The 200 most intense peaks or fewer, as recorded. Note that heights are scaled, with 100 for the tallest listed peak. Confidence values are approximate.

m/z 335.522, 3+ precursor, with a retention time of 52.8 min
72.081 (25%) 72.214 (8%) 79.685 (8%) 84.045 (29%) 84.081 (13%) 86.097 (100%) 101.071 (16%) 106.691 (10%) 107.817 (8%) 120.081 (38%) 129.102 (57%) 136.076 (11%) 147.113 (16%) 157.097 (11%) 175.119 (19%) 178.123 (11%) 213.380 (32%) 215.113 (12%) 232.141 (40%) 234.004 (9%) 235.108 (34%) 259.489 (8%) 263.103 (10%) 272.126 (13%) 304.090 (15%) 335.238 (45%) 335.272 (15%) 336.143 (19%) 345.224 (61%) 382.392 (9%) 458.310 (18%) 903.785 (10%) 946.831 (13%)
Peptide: GVDFQIIGR, probability 99%
PTMs: none
Elemental formula: C45H73N13O13
Matched intensity: 65%
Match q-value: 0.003
From protein: TonB-dependent receptor (V1I91_14010, A0ABU7IW86)
Annotated peaks: y1 = 175.119; y2 = 232.141; y3 = 345.224; y4 = 458.310; b2 = 157.097; b3 = 272.126; y2-NH3 = 215.113; a2 = 129.102; internal-DF-CO = 235.108; internal-DF = 263.103; imm V = 72.081; imm Q-NH3 = 84.045; imm L/I = 86.097; imm Q = 101.071; imm F = 120.081

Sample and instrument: Species of origin: Maribacter sp. MAR_2009_72. Experimental condition: strain: MAR_2009_72 (DSM 29384); material: cells; medium: HaHa_100V with 0.3 g/L casamino acids; treatment: galactose; dose: 2 g/L; time: harvest at OD600 0.25. The digest was prepared with trypsin. Acquired on Q Exactive HF with HCD.